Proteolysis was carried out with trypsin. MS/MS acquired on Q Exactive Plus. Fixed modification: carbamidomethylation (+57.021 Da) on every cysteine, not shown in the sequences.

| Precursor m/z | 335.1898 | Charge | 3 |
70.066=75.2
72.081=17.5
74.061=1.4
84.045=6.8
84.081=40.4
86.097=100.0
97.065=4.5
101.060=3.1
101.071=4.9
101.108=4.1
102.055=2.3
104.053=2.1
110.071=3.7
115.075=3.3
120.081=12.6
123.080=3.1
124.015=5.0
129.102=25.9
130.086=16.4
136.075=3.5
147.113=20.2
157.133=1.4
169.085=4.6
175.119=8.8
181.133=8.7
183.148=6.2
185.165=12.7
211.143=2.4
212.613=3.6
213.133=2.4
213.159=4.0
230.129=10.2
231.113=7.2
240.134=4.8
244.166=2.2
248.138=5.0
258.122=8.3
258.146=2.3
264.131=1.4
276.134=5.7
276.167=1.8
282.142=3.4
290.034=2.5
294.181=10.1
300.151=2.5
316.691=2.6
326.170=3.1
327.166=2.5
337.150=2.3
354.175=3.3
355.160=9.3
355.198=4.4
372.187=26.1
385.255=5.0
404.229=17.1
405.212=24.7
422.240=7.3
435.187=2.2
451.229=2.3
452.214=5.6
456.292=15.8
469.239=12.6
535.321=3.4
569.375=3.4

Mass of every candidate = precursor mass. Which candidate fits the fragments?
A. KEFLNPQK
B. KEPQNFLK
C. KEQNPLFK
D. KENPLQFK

Option: D; peptide: KENPLQFK.

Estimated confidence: 0.99
Interpreted peaks: 70.066 = P immonium; 74.061 = y_1^2; 84.045 = E-H2O immonium; 84.081 = K-NH3 immonium; 86.097 = L/I immonium; 101.071 = Q immonium; 101.108 = a_1; 102.055 = E immonium; 120.081 = F immonium; 129.102 = y_1-H2O; 130.086 = y_1-NH3; 147.113 = y_1; 183.148 = internal PL-CO; 211.143 = internal PL; 240.134 = b_2-H2O; 248.138 = internal QF-CO; 258.146 = b_2; 276.134 = internal QF; 294.181 = y_2; 316.691 = y_5^2; 354.175 = b_3-H2O; 355.160 = b_3-NH3; 372.187 = b_3; 404.229 = y_3-H2O; 405.212 = y_3-NH3; 422.240 = y_3; 451.229 = b_4-H2O; 452.214 = b_4-NH3; 469.239 = b_4; 535.321 = y_4